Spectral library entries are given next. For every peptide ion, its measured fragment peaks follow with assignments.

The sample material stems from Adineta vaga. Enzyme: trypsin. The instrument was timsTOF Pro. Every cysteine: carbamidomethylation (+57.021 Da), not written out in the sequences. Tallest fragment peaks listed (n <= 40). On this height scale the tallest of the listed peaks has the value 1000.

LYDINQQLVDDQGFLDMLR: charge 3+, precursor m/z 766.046
249.159  95 "a2"
392.184  168 "b3"
419.245  191 "y3"
438.221  141
467.227  75
471.216  57
477.273  72 "a4"
484.248  202
485.258  79
505.267  125 "b4"
517.243  67 "y4-NH3"
534.271  503 "y4"
567.285  74
571.277  81
584.325  61
599.280  96
619.311  173 "b5"
634.280  71
647.358  619 "y5"
702.347  61 "y12-H2O 2+"
712.362  123
730.338  117 "b6-NH3"
747.366  158 "b6"
762.347  83
764.398  164
775.396  57 "y13 2+"
794.421  385 "y6"
796.350  61
851.447  1000 "y7"
858.402  146 "b7-NH3"
875.429  444 "b7"
960.506  55
962.479  71 "y8-NH3"
979.504  174 "y8"
988.511  160 "b8"
1070.551  91 "b9-NH3"
1087.570  78 "b9"
1094.534  143 "y9"
1192.538  83 "y10-NH3"
1209.555  200 "y10"
Confidence: near certain, 99%

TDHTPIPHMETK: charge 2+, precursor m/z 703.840
237.134  133
239.117  107
336.132  204 "b3-H2O"
354.141  352 "b3"
411.168  96
427.193  100 "a4"
437.183  110 "b4-H2O"
455.191  962 "b4"
472.229  110
508.249  347 "y4"
572.261  109
575.801  229
580.816  146
586.801  349 "y10-H2O 2+"
589.816  113
595.805  317 "y10 2+"
596.249  138 "int. PHMET"
596.306  325 "y10 2+ M+1"
596.800  108
598.319  136
624.864  110
639.358  99
645.339  97
647.315  131 "b6-H2O"
653.320  354 "y11 2+"
660.296  110
665.323  297 "b6"
672.822  105
685.828  132
686.323  154
686.352  96
689.375  99
694.839  758 "parent-H2O 2+"
695.363  199
742.352  1000 "y6"
934.476  111 "y8-H2O"
952.490  906 "y8"
953.445  106
954.487  175
1053.545  174 "y9"
Confidence: near certain, 99%